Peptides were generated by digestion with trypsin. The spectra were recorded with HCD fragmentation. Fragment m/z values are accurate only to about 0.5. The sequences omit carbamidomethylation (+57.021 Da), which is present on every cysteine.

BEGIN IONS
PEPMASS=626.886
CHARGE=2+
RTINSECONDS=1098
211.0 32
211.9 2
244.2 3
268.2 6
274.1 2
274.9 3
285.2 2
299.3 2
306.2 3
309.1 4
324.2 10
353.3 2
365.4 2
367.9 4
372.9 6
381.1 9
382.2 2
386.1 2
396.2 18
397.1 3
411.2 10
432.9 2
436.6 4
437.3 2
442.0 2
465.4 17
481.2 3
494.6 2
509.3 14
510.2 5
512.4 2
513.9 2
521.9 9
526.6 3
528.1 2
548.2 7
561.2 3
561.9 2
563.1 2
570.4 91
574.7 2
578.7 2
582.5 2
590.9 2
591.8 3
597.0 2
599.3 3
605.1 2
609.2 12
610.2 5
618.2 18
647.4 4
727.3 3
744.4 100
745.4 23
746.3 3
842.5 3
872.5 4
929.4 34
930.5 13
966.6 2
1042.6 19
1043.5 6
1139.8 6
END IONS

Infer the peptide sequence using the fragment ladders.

Precursor at m/z 626.886 and 2+, hence neutral mass 1251.757 Da.

y series, C-terminal residue first, counted from water plus a proton (19.018):
y2 274.1: +255.1 = a gap (could be R + V, in either order)
y3 411.2: +137.1 = H
y4 548.2: +137.0 = H
y5 647.4: +99.2 = V
y6 744.4: +97.0 = P
y7 872.5: +128.1 = K/Q
y8 929.4: +56.9 = G
y9 1042.6: +113.2 = L/I
y10 1139.8: +97.2 = P
From the end of the y ladder to the whole peptide (MH+): 113.0 = L/I

b series read N-terminus first; origin at a proton (1.007):
b2 211.0: +210.0 = a gap (could be L/I + P, in either order)
b4 381.1: +170.1 = a gap (could be A + V, or G + L/I, in either order)
b5 509.3: +128.2 = K/Q
b ion 842.5: +333.2 = a gap (could be F + W, or M(+15.99) + W, in either order)
From the last b ion up to MH+ less water: 392.3 = a gap that this step does not resolve

Combined: LPLG(K/Q)PVHH<255.1>. These steps give only the mass of each gap. Mass does not tell L from I, so L stands for either.

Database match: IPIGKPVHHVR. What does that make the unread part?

VR weighs 255.170, for the gap of 255.1.
The peptide's calculated mass is 1251.756 Da.

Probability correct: 99%
Fragment assignments: b2 211.0; y2 274.1; b3-H2O 306.2; b3 or y5++ 324.2; b4 381.1; b4 isotope 382.2; y3 411.2; y8++ 465.4; b5 509.3; b5 isotope 510.2; y9++ 521.9; y4 548.2; y10++ 570.4; precursor-H2O++ 618.2; y5 647.4; y6-NH3 727.3; y6 744.4; y6 isotope 745.4; b8 842.5; y7 872.5; y8 929.4; y8 isotope 930.5; y9 1042.6; y9 isotope 1043.5; y10 1139.8